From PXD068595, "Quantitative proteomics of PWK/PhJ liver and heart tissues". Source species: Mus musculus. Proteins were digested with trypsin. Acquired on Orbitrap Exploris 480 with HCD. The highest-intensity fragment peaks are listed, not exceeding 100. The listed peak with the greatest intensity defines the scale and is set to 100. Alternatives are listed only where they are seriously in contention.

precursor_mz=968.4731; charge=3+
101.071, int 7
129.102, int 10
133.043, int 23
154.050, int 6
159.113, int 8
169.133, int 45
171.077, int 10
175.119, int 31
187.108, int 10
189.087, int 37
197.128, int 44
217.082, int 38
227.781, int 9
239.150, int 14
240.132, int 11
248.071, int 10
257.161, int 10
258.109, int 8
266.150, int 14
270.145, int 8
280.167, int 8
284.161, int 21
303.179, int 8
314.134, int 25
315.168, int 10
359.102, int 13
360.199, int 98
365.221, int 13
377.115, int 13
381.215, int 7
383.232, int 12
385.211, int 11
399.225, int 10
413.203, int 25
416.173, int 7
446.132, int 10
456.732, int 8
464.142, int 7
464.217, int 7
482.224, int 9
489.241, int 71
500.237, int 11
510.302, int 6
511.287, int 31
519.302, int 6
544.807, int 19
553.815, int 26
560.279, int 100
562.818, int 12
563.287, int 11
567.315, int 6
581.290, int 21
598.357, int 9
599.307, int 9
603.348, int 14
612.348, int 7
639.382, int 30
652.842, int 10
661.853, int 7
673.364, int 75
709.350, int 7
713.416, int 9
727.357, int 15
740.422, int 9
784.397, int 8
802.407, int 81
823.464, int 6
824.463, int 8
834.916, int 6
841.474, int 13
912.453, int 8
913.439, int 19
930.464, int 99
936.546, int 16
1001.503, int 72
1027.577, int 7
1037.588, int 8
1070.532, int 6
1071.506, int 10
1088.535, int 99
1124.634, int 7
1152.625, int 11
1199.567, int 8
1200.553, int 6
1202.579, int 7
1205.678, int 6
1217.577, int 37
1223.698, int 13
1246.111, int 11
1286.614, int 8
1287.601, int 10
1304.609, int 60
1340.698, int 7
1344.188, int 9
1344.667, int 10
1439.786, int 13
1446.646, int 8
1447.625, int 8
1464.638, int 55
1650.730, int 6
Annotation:
y1 +R: 175.12
y2 +Q: 303.18
y3 +G: 360.20
y4 +E: 489.24
y5 +A: 560.28
y6 +L: 673.36
y7 +E: 802.41
y8 +Q: 930.46
y9 +A: 1001.50
y10 +S: 1088.54
y11 +E: 1217.58
y12 +S: 1304.61
y13 +C[+57.0215]: 1464.64
y15 +SV: 1650.73
y23++: 1246.11
b2 +SE: 217.08
b3 +P: 314.13
b4 +V: 413.20
b5 +S: 500.24
b6 +V: 599.31
b7 +Q: 727.36
b11: 1152.63
b13 +TS: 1340.70
b14 +V: 1439.79
y7-H2O: 784.40
y8-H2O: 912.45
y8-NH3: 913.44
y8-H2O++: 456.73
y10-H2O: 1070.53
y10-NH3: 1071.51
y11-H2O: 1199.57
y11-NH3: 1200.55
y13-NH3: 1447.63
b5-H2O: 482.22
b6-H2O: 581.29
b7-H2O: 709.35
b13-H2O++: 661.85
b16-H2O++: 834.92
a2: 189.09
a4: 385.21
a11: 1124.63
int(VS-CO): 159.11
int(PV-CO): 169.13
int(VS): 187.11
int(PV): 197.13
int(C[+57.0215]S): 248.07
int(QK): 257.16
int(QE): 258.11
int(PVS-H2O): 266.15
int(PVS): 284.16
int(SVQ): 315.17
int(C[+57.0215]SE-H2O): 359.10
int(C[+57.0215]SE): 377.12
int(PVSV): 383.23
int(PTVT): 399.23
int(C[+57.0215]SES): 464.14
int(PVSVQ): 511.29
int(PVSVQK): 639.38
Imm-Q: 101.07
Imm-C(cam): 133.04
Rank 1: SEPVSVQKPTVTSVC[+57.0215]SESAQELAEGQR (confident)
Modifications: carbamidomethylation on C15; Chemical formula: C119H199N35O47S; Matched intensity: 80%; Observed mass: 2902.397 Da; Order not fixed by the main ion series: S1-E2, K8-V11